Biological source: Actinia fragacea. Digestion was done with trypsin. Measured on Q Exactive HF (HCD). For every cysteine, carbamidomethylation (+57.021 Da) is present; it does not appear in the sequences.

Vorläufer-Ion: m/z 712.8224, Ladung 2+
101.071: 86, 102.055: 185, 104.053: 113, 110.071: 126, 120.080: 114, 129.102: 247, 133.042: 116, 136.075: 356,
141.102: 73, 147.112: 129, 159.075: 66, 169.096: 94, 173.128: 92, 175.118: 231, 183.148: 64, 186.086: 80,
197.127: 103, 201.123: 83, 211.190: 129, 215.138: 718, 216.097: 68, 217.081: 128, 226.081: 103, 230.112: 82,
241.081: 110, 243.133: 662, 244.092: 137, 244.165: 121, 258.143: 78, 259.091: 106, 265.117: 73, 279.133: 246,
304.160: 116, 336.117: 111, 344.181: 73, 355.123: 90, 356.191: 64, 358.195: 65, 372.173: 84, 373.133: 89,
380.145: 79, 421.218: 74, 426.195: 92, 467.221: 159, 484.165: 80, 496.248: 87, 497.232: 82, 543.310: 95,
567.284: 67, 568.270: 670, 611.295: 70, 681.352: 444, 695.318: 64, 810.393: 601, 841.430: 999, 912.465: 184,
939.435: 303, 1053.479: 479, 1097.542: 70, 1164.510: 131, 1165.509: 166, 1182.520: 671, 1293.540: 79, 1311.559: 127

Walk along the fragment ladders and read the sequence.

The precursor m/z of 712.8224 at charge 2+ translates to a neutral mass of 1423.630 Da.

We read the y series from the C-terminus, starting from water plus a proton (19.018):
y1 175.118: +156.100 = R
y2 304.160: +129.042 = E
y3 467.221: +163.061 = Y
y4 568.270: +101.049 = T
y5 681.352: +113.082 = L/I
y6 810.393: +129.041 = E
y7 939.435: +129.042 = E
y8 1053.479: +114.044 = N
y9 1182.520: +129.041 = E
y10 1311.559: +129.039 = E
Gap from the last y ion to MH+: 113.08 = L/I

The b series goes from the N-terminus, and its starting value is a proton (1.007):
b2 243.133: +242.126 = possibly E + L/I, or K + N
b3 372.173: +129.040 = E

Peptide matched to the spectrum: LEENEEITYER, computed mass 1423.647 Da. The mass differences alone cannot distinguish L from I.

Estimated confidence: fairly high
Interpreted peaks: 102.055 -> E immonium | 136.075 -> Y immonium | 175.118 -> y1 | 215.138 -> a2 | 216.097 -> int(EN-CO) | 226.081 -> int(EN-H2O) | 241.081 -> int(EE-H2O) | 243.133 -> b2 | 244.092 -> int(EN) | 259.091 -> int(EE) | 265.117 -> int(TY) | 304.160 -> y2 | 344.181 -> a3 | 355.123 -> int(EEN-H2O) | 372.173 -> b3 | 373.133 -> int(EEN) | 467.221 -> y3 | 568.270 -> y4 | 681.352 -> y5 | 810.393 -> y6 | 939.435 -> y7 | 1053.479 -> y8 | 1164.510 -> y9-H2O | 1165.509 -> y9-H2O isotope | 1182.520 -> y9 | 1293.540 -> y10-H2O | 1311.559 -> y10